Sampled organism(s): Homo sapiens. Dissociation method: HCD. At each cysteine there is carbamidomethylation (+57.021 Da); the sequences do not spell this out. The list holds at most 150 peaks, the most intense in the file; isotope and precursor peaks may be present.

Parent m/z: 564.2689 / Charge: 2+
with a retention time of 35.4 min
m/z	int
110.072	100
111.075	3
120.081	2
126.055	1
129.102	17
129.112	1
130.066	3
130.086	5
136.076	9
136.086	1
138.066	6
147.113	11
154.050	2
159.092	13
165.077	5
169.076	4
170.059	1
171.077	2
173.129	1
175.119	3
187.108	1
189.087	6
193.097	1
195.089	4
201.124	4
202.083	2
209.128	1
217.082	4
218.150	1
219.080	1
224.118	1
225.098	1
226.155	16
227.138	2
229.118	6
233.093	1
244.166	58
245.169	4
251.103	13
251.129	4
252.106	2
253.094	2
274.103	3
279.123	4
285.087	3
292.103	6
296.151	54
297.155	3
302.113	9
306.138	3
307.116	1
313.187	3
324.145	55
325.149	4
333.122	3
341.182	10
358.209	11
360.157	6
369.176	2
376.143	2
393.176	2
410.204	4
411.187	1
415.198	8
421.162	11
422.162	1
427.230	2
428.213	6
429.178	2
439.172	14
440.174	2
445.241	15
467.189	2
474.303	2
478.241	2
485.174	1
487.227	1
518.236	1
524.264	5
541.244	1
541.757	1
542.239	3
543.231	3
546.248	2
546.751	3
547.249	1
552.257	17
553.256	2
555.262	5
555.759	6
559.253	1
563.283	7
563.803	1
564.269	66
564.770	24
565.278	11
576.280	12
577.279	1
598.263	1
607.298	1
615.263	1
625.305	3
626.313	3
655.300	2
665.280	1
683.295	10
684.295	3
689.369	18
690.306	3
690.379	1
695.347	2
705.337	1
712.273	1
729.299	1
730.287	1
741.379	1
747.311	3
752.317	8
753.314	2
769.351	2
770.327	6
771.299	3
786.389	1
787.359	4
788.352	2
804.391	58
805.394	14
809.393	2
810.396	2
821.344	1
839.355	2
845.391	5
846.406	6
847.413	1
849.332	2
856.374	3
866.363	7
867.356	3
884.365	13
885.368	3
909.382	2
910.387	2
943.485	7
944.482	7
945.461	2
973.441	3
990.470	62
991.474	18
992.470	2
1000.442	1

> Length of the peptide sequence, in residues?
Its length is 9 residues.

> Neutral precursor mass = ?
By the relation M = (m/z − 1.00728) × 2, M is 1126.523 Da.

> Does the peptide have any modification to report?
The answer is no.

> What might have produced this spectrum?
HWDIMSNPK (confident, 99%)

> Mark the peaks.
110.072 imm(H), 111.075 imm(H) isotope, 129.102 y1-H2O, 130.086 y1-NH3, 147.113 y1, 159.092 imm(W), 201.124 int DI-CO, 202.083 int SN, 219.080 int MS, 226.155 y2-H2O, 227.138 y2-NH3, 229.118 int DI, 244.166 y2, 245.169 y2 isotope, 296.151 a2, 297.155 a2 isotope, 302.113 int WD, 306.138 b2-H2O, 324.145 b2, 325.149 b2 isotope, 333.122 int MSN, 341.182 y3-NH3, 358.209 y3, 360.157 int DIM, 415.198 int WDI, 421.162 b3-H2O, 422.162 b3-H2O isotope, 427.230 y4-H2O, 428.213 y4-NH3, 439.172 b3, 440.174 b3 isotope, 445.241 y4, 487.227 y8-NH3++, 524.264 a4, 552.257 b4, 553.256 b4 isotope, 555.262 precursor-H2O++, 555.759 precursor-NH3++, 559.253 y5-NH3, 564.269 precursor++, 564.770 precursor++ isotope, 576.280 y5, 577.279 y5 isotope, 655.300 a5, 665.280 b5-H2O, 683.295 b5, 684.295 b5 isotope, 689.369 y6, 752.317 b6-H2O, 753.314 b6-H2O isotope, 770.327 b6, 787.359 y7-NH3, 804.391 y7, 805.394 y7 isotope, 856.374 a7, 866.363 b7-H2O, 884.365 b7, 885.368 b7 isotope, 973.441 y8-NH3, 990.470 y8, 991.474 y8 isotope, 992.470 y8 2nd isotope

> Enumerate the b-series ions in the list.
b2, b3, b4, b5, b6 and b7.